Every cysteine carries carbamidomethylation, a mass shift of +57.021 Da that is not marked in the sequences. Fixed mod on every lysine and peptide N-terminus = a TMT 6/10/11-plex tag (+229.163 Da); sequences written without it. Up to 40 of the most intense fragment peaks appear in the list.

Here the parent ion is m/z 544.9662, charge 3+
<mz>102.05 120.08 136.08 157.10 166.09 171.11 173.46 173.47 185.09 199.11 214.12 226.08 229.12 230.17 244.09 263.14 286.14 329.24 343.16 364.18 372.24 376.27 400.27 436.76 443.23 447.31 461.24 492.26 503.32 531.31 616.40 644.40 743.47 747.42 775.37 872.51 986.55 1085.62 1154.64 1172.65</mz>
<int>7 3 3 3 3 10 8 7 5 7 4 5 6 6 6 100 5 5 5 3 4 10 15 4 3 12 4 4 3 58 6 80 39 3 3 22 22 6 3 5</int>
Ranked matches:
1. VAMIVENVSPTPF - 99%
PTMs: only the fixed ones
Mass error: -1.7 ppm
Bonds covered: 12 of 12
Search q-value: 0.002
From protein: Meiotically up-regulated protein Msb1/Mug8 domain-containing protein (CTHT_0057410, G0SCJ0)
Residues: 277-289
Stretches of unproven order: none
Peak identities:
- imm E, 102.05
- imm F, 120.08
- internal-SP-CO, 157.10
- y1, 166.09
- internal-PT-CO, 171.11
- internal-SP, 185.09
- internal-PT, 199.11
- internal-NV, 214.12
- internal-EN-H2O, 226.08
- internal-VE, 229.12
- whole tag, 230.17
- internal-EN, 244.09
- y2, 263.14
- internal-SPT, 286.14
- b1, 329.24
- internal-VEN, 343.16
- y3, 364.18
- b2, 400.27
- y4-H2O, 443.23
- y4, 461.24
- a3, 503.32
- b3, 531.31
- a4, 616.40
- b4, 644.40
- b5, 743.47
- b6, 872.51
- b7, 986.55
- b8, 1085.62
- b9-H2O, 1154.64
- b9, 1172.65

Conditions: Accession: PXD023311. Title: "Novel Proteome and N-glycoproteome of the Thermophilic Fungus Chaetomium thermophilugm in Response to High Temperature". Organism of origin: Thermochaetoides thermophila. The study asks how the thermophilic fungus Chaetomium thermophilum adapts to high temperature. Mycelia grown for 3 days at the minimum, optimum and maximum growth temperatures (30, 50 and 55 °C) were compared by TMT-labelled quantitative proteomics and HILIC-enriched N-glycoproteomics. The sample: strain: CGMCC 3.17990; material: mycelium; medium: CCM medium; time: 3 days growth; temperature: 30, 50 and 55 °C mixed in one TMT set; fraction: 10. Enzyme: trypsin. Fragmentation was carried out by HCD, with Q Exactive Plus as the instrument.